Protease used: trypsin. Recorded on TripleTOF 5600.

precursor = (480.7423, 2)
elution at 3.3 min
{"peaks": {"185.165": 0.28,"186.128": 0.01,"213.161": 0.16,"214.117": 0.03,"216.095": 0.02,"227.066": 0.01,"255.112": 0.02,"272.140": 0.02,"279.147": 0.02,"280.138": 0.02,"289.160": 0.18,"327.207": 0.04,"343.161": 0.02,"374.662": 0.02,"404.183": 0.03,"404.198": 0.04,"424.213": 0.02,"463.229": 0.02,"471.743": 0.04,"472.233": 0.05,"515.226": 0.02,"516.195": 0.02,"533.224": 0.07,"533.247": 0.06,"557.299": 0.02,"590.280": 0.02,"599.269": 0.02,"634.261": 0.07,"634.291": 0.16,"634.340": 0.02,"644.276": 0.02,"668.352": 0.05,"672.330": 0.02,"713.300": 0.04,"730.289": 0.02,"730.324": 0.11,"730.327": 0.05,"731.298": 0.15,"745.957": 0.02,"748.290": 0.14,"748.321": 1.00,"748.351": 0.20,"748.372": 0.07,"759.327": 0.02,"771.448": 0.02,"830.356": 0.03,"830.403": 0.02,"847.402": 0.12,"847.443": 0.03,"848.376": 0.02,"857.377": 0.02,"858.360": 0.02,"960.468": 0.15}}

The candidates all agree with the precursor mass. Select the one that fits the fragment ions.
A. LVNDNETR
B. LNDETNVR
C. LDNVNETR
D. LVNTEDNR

D = LVNTEDNR. Matches (b and y ions) = 6 for A, 2 for B, 2 for C and 11 for D.

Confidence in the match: 0.99
Annotation: a2 185.165, b2 213.161, y2-NH3 272.140, y2 289.160, b3 327.207, y6²⁺ 374.662, y3 404.183, prec-H2O²⁺ 471.743, prec-NH3²⁺ 472.233, y4-H2O 515.226, y4-NH3 516.195, y4 533.224, b5 557.299, y5 634.291, b6 672.330, y6-H2O 730.324, y6-NH3 731.298, y6 748.321, y7-NH3 830.356, y7 847.402